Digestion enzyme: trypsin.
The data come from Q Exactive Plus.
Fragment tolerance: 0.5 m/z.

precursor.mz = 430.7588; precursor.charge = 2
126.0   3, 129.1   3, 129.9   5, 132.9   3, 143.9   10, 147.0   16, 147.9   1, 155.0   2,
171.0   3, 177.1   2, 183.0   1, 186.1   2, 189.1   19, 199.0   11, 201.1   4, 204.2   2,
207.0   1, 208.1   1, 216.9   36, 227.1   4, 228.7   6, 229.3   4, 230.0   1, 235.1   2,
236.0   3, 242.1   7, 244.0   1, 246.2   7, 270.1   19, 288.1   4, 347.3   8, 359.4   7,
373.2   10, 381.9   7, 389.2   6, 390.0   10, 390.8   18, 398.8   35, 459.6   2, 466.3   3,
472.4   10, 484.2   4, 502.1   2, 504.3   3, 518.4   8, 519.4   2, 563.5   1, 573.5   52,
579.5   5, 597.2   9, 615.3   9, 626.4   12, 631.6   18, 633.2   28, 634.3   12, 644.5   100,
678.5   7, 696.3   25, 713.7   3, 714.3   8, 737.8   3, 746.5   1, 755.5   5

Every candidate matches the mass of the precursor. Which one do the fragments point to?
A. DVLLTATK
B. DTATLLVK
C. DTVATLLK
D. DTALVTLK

B - DTATLLVK. Matches (b and y ions) = 3 for A, 13 for B, 5 for C and 7 for D.

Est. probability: 99%
Ion assignments: 644.5 y6, 573.5 y5, 216.9 b2, 696.3 b7-18, 189.1 a2, 270.1 b3-18, 147.0 y1, 626.4 y6-18, 199.0 b2-18, 472.4 y4, 373.2 y7^2+, 615.3 b6, 597.2 b6-18, 714.3 b7, 246.2 y2, 359.4 y3, 389.2 b4, 288.1 b3, 484.2 b5-18, 129.1 y1-18